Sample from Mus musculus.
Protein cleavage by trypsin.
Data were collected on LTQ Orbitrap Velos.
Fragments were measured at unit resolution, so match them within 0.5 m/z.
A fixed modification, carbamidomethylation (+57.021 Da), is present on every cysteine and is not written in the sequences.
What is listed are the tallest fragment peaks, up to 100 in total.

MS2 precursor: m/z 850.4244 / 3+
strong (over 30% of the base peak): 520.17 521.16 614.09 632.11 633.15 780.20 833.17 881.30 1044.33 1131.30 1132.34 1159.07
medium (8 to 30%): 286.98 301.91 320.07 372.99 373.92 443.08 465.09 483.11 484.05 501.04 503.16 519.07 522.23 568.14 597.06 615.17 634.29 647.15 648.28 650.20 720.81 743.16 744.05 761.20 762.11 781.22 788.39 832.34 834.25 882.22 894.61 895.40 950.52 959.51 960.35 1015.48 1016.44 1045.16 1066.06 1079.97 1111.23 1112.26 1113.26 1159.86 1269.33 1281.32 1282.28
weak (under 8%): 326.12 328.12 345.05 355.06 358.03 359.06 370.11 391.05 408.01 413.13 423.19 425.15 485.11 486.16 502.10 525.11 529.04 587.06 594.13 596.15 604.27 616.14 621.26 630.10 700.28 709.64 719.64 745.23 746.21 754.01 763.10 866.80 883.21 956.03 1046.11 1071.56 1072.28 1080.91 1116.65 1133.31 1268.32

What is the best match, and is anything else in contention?
TMSAQIEGGVHGLHSYTFLPFTR 0.99

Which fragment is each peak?
301.91 = b3-H2O; 320.07 = b3; 372.99 = b4-H2O; 391.05 = b4; 501.04 = b5-H2O; 519.07 = b5; 520.17 = y4; 521.16 = y4+i; 597.06 = y16³⁺; 614.09 = b6-H2O; 632.11 = b6; 633.15 = y5; 634.29 = y5+i; 719.64 = y12²⁺; 743.16 = b7-H2O; 744.05 = b7-H2O+i; 761.20 = b7; 762.11 = b7+i; 780.20 = y6; 781.22 = y6+i; 788.39 = y13²⁺; 881.30 = y7; 882.22 = y7+i; 959.51 = y17²⁺; 1015.48 = b19²⁺; 1044.33 = y8; 1045.16 = y8+i; 1079.97 = y19²⁺; 1111.23 = b11; 1112.26 = b11+i; 1131.30 = y9; 1132.34 = y9+i; 1159.07 = y21²⁺; 1281.32 = b13; 1282.28 = b13+i

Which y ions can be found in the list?
y4, y5, y6, y7, y8, y9, y12, y13, y16, y17, y19 and y21.